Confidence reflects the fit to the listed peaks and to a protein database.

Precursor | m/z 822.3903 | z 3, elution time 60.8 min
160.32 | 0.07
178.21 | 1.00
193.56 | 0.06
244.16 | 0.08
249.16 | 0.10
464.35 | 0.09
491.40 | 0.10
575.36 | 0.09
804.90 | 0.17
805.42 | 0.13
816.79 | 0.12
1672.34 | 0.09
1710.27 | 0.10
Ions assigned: y14 2+ 804.90 | a2 249.16 | y2 244.16
Best hit: YIC[Carbamidomethyl]TGDFPPGTK[GG]GNTFVHDPK, probability 0.60

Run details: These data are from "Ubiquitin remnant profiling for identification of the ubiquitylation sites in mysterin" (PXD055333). Sample source (organism): Homo sapiens. Sample details: strain: HEK293T; material: cells; extract: K-ε-GG ubiquitin remnant peptide enrichment. Proteins were cut into peptides with trypsin. The fragmentation method was HCD, and the measurements were made on Orbitrap Fusion Lumos.